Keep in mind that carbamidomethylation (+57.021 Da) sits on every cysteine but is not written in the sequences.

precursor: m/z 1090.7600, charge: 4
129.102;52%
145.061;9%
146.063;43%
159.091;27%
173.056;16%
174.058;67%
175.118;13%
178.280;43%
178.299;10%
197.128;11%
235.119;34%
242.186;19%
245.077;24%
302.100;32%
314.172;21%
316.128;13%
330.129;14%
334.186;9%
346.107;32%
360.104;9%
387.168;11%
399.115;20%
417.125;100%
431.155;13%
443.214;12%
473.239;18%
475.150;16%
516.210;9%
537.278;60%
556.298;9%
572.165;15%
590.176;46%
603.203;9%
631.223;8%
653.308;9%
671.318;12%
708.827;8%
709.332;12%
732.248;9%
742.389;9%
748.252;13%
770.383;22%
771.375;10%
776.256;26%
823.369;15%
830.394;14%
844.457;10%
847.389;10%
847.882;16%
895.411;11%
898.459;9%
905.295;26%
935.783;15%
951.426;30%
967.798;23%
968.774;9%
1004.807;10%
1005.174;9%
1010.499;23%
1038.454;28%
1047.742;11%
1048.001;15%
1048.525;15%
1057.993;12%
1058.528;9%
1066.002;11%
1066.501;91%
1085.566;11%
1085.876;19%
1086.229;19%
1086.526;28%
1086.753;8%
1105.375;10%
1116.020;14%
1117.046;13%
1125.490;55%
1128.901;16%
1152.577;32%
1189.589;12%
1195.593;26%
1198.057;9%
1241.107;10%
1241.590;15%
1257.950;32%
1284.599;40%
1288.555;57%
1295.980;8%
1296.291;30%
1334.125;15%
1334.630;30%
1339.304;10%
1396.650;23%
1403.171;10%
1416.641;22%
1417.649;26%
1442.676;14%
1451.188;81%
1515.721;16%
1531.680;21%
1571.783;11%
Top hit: [Acetyl]-MGDEDWEAEILKPHVSSYVPVFEKDKYSSGANGDTFNR (prob. 0.99)
Modified residues: acetylation on the N-terminus
Calculated monoisotopic mass: 4359.0066 Da
Explained intensity: 71%
Bond coverage: 26 of 37
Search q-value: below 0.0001
Protein match: ATP-dependent RNA helicase DDX4 (Ddx4, Q61496)
Observed mass: 4359.011 Da
Fragment assignments: 145.061 -> internal-SG, 146.063 -> a1, 159.091 -> imm W, 173.056 -> internal-GD, 174.058 -> b1, 175.118 -> y1, 197.128 -> internal-VP, 235.119 -> internal-PH, 242.186 -> internal-LK, 245.077 -> internal-DE, 302.100 -> internal-GDE, 314.172 -> internal-AEI, 316.128 -> internal-WE, 330.129 -> internal-EAE, 334.186 -> internal-PHV, 346.107 -> b3, 360.104 -> internal-DED, 387.168 -> internal-WEA, 417.125 -> internal-GDED, 431.155 -> internal-EDW, 443.214 -> internal-EAEI, 473.239 -> internal-PVFE, 475.150 -> b4, 516.210 -> internal-WEAE, 537.278 -> y4, 572.165 -> b5-H2O, 590.176 -> b5, 671.318 -> internal-PHVSSY, 708.827 -> y13++, 709.332 -> y6, 776.256 -> b6, 823.369 -> y7, 830.394 -> y15++, 847.389 -> b14++, 905.295 -> b7, 951.426 -> y9, 967.798 -> y26+++, 1010.499 -> y27+++, 1038.454 -> y10, 1057.993 -> y19-NH3++, 1066.501 -> y19++, 1085.876 -> y29+++, 1105.375 -> b9, 1125.490 -> y11, 1128.901 -> y30+++, 1152.577 -> y31+++, 1195.593 -> y32+++, 1241.107 -> y22++, 1284.599 -> y23++, 1288.555 -> y12, 1295.980 -> y34+++, 1334.125 -> y24++, 1334.630 -> y24++ isotope, 1416.641 -> y13, 1417.649 -> y13 isotope, 1442.676 -> y26-NH3++, 1451.188 -> y26++, 1531.680 -> y14, 1571.783 -> y28++

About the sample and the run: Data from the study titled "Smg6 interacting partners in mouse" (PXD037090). Sample species: Mus musculus. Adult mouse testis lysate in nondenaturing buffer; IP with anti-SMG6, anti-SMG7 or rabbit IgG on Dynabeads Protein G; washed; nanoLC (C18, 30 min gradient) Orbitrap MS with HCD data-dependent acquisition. The sample: material: chromatoid body from testis; genotype: control (Smg6 floxed, Ngn3-Cre negative); extract: DDX4 immunoprecipitation (chromatoid body isolation). Proteolytic enzyme: trypsin. Precursors were fragmented using HCD; instrument: LTQ Orbitrap Elite.